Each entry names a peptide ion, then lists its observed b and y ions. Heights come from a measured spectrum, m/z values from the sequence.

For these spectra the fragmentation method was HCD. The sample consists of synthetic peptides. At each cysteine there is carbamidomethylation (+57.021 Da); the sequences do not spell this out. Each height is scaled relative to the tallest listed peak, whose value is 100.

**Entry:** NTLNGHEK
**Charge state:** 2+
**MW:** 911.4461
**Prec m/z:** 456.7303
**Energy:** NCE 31
#         m/z       I(rel)    Ion
1         147.113   18        y(1)
2         216.098   49        b(2)
3         276.155   13        y(2)
4         329.182   5         b(3)
5         349.185   7         y(6)^2+
6         399.709   13        y(7)^2+
7         413.214   12        y(3)
8         470.236   30        y(4)
9         584.279   92        y(5)
10        697.363   100       y(6)
11        766.348   3         b(7)
12        798.410   17        y(7)

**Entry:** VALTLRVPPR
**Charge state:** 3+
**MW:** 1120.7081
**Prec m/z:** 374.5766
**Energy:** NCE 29
#         m/z       I(rel)    Ion
1         171.113   7         b(2)
2         175.119   7         y(1)
3         272.172   1         y(2)
4         369.224   9         y(3)
5         419.767   12        y(7)^2+
6         468.293   5         y(4)
7         476.309   57        y(8)^2+
8         511.827   100       y(9)^2+
9         654.430   3         b(6)

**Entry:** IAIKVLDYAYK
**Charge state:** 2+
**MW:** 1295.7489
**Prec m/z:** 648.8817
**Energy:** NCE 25
#         m/z       I(rel)    Ion
1         147.113   26        y(1)
2         185.128   44        b(2)
3         298.213   19        b(3)
4         310.176   31        y(2)
5         381.213   9         y(3)
6         426.307   15        b(4)
7         458.779   1         b(8)^2+
8         494.297   5         b(9)^2+
9         500.279   45        y(8)^2+
10        525.376   31        b(5)
11        544.277   92        y(4)
12        556.821   91        y(9)^2+
13        592.340   57        y(10)^2+
14        638.460   14        b(6)
15        659.304   25        y(5)
16        753.487   72        b(7)
17        772.388   56        y(6)
18        871.456   100       y(7)
19        916.550   7         b(8)
20        987.587   28        b(9)
21        999.551   64        y(8)
22        1112.635  24        y(9)
23        1150.651  14        b(10)
24        1183.672  4         y(10)

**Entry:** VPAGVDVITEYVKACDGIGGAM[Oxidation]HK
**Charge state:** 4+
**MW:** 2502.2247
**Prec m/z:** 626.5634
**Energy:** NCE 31
#         m/z       I(rel)    Ion
1         147.113   16        y(1)
2         197.128   21        b(2)
3         268.166   5         b(3)
4         284.172   7         y(2)
5         308.647   28        y(6)^2+
6         325.187   14        b(4)
7         365.189   11        y(7)^2+
8         424.255   9         b(5)
9         431.207   9         y(3)
10        508.243   5         y(14)^3+
11        539.282   36        b(6)
12        559.266   14        y(5)
13        616.287   100       y(6)
14        630.795   14        y(12)^2+
15        638.351   45        b(7)
16        680.329   14        y(13)^2+
17        729.371   6         y(7)
18        751.435   18        b(8)
19        761.861   20        y(14)^2+
20        786.380   12        b(23)^3+
21        786.393   12        y(8)
22        801.913   8         b(15)^2+
23        802.059   8         y(23)^3+
24        826.382   23        y(15)^2+
25        859.427   11        b(16)^2+
26        876.906   32        y(16)^2+

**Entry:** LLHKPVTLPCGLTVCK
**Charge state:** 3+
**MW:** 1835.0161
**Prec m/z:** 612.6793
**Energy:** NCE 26
#         m/z       I(rel)    Ion
1         147.113   3         y(1)
2         227.175   4         b(2)
3         307.143   5         y(2)
4         344.729   1         b(6)^2+
5         364.234   6         b(3)
6         395.253   8         b(7)^2+
7         406.212   1         y(3)
8         451.795   35        b(8)^2+
9         467.728   100       y(8)^2+
10        492.329   5         b(4)
11        500.321   3         b(9)^2+
12        507.260   6         y(4)
13        524.270   6         y(9)^2+
14        580.336   4         b(10)^2+
15        608.847   1         b(11)^2+
16        620.344   1         y(5)
17        672.854   1         y(12)^2+
18        677.365   15        y(6)
19        688.450   5         b(6)
20        736.902   4         y(13)^2+
21        789.498   6         b(7)
22        805.431   10        y(14)^2+
23        837.396   13        y(7)
24        902.582   26        b(8)
25        934.448   65        y(8)
26        1344.701  3         y(12)

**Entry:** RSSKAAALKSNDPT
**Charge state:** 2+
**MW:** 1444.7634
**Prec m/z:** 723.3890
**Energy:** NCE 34
#         m/z       I(rel)    Ion
1         217.118   72        y(2)
2         332.145   6         y(3)
3         457.283   14        b(9)^2+
4         557.820   16        b(11)^2+
5         601.342   9         b(6)
6         615.333   100       b(12)^2+
7         661.315   7         y(6)
8         672.379   13        b(7)
9         785.463   20        b(8)
10        913.558   15        b(9)
11        1114.633  9         b(11)
12        1229.660  42        b(12)

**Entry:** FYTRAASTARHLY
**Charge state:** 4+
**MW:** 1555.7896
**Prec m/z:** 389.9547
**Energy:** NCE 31
#         m/z       I(rel)    Ion
1         182.081   100       y(1)
2         295.165   19        y(2)
3         311.139   3         b(2)
4         330.185   2         y(5)^2+
5         380.709   2         y(6)^2+
6         416.227   26        y(11)^3+
7         424.225   4         y(7)^2+
8         432.224   5         y(3)
9         459.246   5         b(12)^3+
10        459.743   3         y(8)^2+
11        470.581   49        y(12)^3+
12        495.262   4         y(9)^2+
13        563.294   29        b(10)^2+
14        573.312   4         y(10)^2+
15        588.325   12        y(4)
16        623.836   61        y(11)^2+
17        631.823   7         b(11)^2+
18        659.362   18        y(5)
19        760.410   8         y(6)
20        847.442   5         y(7)
21        918.479   2         y(8)

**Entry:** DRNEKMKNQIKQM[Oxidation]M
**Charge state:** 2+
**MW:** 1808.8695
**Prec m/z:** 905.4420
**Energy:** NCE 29
#         m/z       I(rel)    Ion
1         425.152   27        y(3)
2         515.221   19        b(4)
3         553.247   52        y(4)
4         629.322   21        b(10)^2+
5         643.316   17        b(5)
6         693.370   65        b(11)^2+
7         757.399   95        b(12)^2+
8         774.356   18        b(6)
9         830.917   34        b(13)^2+
10        847.929   100       y(13)^2+
11        902.451   27        b(7)
12        908.433   19        y(7)
13        1036.528  16        y(8)
14        1144.553  17        b(9)
15        1257.637  29        b(10)
16        1385.732  24        b(11)

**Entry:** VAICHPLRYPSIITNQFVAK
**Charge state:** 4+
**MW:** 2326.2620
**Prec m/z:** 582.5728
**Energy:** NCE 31
#         m/z       I(rel)    Ion
1         147.113   26        y(1)
2         159.113   5         y(3)^2+
3         171.113   41        b(2)
4         218.150   32        y(2)
5         284.197   4         b(3)
6         317.218   13        y(3)
7         404.222   8         y(7)^2+
8         432.229   27        b(11)^3+
9         460.764   3         y(8)^2+
10        464.287   19        y(4)
11        474.266   4         b(8)^2+
12        555.797   10        b(9)^2+
13        581.286   10        b(5)
14        592.345   14        y(5)
15        604.324   9         b(10)^2+
16        628.688   23        y(16)^3+
17        647.840   99        b(11)^2+
18        678.339   12        b(6)
19        682.031   24        y(17)^3+
20        690.880   18        y(12)^2+
21        704.382   74        b(12)^2+
22        706.388   39        y(6)
23        719.726   43        y(18)^3+
24        743.405   100       y(19)^3+
25        760.924   25        b(13)^2+
26        768.930   7         y(13)^2+
27        791.423   12        b(7)
28        807.436   67        y(7)
29        811.448   8         b(14)^2+
30        868.469   6         b(15)^2+
31        873.999   67        y(15)^2+
32        920.520   17        y(8)
33        942.528   21        y(16)^2+

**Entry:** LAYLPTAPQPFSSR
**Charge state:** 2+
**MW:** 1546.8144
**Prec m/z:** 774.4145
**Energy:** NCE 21
#         m/z       I(rel)    Ion
1         175.119   1         y(1)
2         185.128   3         b(2)
3         262.151   1         y(2)
4         348.192   68        b(3)
5         409.711   1         y(7)^2+
6         461.276   38        b(4)
7         496.251   1         y(4)
8         544.280   46        y(10)^2+
9         558.329   2         b(5)
10        593.304   6         y(5)
11        600.822   17        y(11)^2+
12        659.376   2         b(6)
13        682.354   5         y(12)^2+
14        717.872   1         y(13)^2+
15        721.363   1         y(6)
16        730.413   13        b(7)
17        818.416   31        y(7)
18        827.466   1         b(8)
19        889.453   5         y(8)
20        955.525   2         b(9)
21        990.500   4         y(9)
22        1087.553  100       y(10)
23        1199.646  1         b(11)
24        1200.637  4         y(11)
25        1286.678  1         b(12)
26        1363.700  1         y(12)

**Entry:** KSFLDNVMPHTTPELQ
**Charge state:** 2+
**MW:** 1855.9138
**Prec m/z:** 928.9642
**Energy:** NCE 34
#         m/z       I(rel)    Ion
1         147.076   100       y(1)
2         216.134   17        b(2)
3         260.160   83        y(2)
4         363.203   12        b(3)
5         468.236   14        b(8)^2+
6         476.287   13        b(4)
7         486.256   97        y(4)
8         585.292   12        b(10)^2+
9         587.304   20        y(5)
10        591.314   23        b(5)
11        635.816   9         b(11)^2+
12        686.340   6         b(12)^2+
13        705.357   12        b(6)
14        799.388   14        b(14)^2+
15        804.425   18        b(7)
16        825.410   14        y(7)
17        922.463   42        y(8)
18        935.466   39        b(8)
19        1032.518  9         b(9)
20        1053.503  7         y(9)
21        1169.577  12        b(10)
22        1371.673  10        b(12)

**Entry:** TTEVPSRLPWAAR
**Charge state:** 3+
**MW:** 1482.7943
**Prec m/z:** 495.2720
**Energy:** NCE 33
#         m/z       I(rel)    Ion
1         175.119   14        y(1)
2         203.103   18        b(2)
3         246.156   2         y(2)
4         317.193   2         y(3)
5         332.145   8         b(3)
6         386.203   2         b(7)^2+
7         431.214   2         b(4)
8         478.775   3         y(8)^2+
9         527.301   100       y(9)^2+
10        576.835   45        y(10)^2+
11        600.325   6         y(5)
12        641.357   66        y(11)^2+
13        691.881   14        y(12)^2+
14        713.409   3         y(6)

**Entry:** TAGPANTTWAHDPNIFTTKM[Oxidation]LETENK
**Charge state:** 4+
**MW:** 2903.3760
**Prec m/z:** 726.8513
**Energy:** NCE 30
#         m/z       I(rel)    Ion
1         147.113   24        y(1)
2         173.092   100       b(2)
3         230.114   29        b(3)
4         261.156   45        y(2)
5         491.246   28        y(4)
6         504.755   6         y(8)^2+
7         555.279   4         y(9)^2+
8         620.289   15        y(5)
9         679.337   20        y(11)^2+
10        714.342   6         b(8)
11        733.373   23        y(6)
12        836.401   6         y(21)^3+
13        839.069   12        b(23)^3+
14        841.427   33        y(14)^2+
15        880.408   22        y(7)
16        892.431   33        y(23)^3+
17        898.940   12        y(15)^2+
18        900.421   28        b(9)
19        911.438   12        y(24)^3+
20        967.470   14        y(16)^2+
21        1210.598  7         y(10)